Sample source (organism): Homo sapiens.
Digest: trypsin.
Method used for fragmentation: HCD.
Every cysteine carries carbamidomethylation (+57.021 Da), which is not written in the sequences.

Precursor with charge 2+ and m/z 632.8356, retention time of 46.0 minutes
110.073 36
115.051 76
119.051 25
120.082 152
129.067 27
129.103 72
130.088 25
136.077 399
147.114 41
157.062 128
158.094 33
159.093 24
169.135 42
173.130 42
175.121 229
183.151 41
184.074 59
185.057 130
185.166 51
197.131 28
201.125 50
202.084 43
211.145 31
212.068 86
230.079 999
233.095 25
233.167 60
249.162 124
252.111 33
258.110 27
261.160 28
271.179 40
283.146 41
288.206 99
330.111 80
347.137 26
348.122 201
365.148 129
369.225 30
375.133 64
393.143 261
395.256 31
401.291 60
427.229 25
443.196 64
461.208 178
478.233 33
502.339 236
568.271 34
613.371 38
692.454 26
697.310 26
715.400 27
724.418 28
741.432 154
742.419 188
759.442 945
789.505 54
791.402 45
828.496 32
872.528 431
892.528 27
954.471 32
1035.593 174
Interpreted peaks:
175.121 → y1+ +R
288.206 → y2+ +L
401.291 → y3+ +L
502.339 → y4+ +T
759.442 → y6+ +QE
872.528 → y7+ +I
1035.593 → y8+ +Y
230.079 → b2+ +NN[Deamidated]
393.143 → b3+ +Y
158.094 → y1-NH3+
271.179 → y2-NH3+
613.371 → y5-H2O+
741.432 → y6-H2O+
742.419 → y6-NH3+
212.068 → b2-H2O+
375.133 → b3-H2O+
202.084 → a2+
365.148 → a3+
258.110 → internal QE
136.077 → imm. Y
Likeliest peptide: NN[Deamidated]YIQETLLR, 0.70 / N[Deamidated]NYIQETLLR, 0.25
Positional isomers that this scan does not fully resolve.
Source protein: tRNA-uridine aminocarboxypropyltransferase 2 (DTWD2, Q8NBA8); Measured neutral mass: 1263.657 Da